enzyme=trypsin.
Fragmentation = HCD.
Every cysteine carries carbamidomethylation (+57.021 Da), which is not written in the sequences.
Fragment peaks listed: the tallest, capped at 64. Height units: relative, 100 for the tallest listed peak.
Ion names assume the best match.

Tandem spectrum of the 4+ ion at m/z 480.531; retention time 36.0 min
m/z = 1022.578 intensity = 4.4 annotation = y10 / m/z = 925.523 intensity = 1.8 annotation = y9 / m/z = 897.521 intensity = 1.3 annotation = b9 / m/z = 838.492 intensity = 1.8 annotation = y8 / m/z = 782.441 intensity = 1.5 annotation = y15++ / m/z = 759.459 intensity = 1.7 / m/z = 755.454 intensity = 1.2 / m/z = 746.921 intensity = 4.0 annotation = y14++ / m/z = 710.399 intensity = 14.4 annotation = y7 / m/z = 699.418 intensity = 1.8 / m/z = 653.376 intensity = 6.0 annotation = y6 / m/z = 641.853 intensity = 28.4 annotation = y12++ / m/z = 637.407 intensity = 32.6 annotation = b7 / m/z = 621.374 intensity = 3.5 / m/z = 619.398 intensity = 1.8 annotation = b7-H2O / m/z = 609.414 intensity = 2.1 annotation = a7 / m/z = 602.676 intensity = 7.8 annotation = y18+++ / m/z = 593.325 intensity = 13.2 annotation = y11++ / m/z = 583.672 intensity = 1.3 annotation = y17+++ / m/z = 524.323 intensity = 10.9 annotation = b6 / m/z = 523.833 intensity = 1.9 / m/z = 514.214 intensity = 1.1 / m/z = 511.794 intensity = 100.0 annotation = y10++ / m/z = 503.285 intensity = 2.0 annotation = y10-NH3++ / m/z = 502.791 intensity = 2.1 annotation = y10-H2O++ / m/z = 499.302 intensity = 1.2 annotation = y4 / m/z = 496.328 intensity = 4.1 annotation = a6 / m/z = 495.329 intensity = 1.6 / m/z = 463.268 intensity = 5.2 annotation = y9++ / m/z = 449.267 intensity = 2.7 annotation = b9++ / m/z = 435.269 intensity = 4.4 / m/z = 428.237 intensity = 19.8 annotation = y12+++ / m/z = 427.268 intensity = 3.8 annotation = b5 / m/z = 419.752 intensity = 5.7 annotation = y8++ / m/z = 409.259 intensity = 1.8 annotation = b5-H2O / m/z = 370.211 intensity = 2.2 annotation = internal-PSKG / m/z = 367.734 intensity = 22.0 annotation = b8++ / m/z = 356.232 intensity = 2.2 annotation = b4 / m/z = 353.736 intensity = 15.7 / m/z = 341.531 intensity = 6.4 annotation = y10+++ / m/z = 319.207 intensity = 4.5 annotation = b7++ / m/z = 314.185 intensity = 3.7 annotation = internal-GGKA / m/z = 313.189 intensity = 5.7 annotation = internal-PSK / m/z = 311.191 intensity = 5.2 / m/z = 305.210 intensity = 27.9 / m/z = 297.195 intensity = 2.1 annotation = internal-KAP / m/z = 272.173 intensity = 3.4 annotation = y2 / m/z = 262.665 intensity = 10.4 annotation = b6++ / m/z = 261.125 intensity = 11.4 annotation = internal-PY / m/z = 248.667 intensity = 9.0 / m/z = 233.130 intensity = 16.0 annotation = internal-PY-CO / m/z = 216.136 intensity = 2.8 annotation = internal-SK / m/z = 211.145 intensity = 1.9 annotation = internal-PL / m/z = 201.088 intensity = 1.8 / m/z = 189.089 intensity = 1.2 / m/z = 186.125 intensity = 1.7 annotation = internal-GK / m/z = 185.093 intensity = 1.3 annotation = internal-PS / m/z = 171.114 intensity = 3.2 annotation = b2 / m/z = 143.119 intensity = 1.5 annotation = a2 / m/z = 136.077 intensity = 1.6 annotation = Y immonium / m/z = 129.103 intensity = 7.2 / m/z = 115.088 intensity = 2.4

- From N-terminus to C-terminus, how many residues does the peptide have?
  A total of 19 residues.

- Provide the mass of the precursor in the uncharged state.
  1918.095 Da. Working: subtract the proton mass 1.00728 from the m/z, then multiply by 4.

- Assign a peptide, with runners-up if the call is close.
  LGGKAPLPYPSKGPGNIPR
Match probability: 0.99

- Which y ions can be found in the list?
  y2, y4, y6, y7, y8, y9, y10, y11, y12, y14, y15, y17 and y18.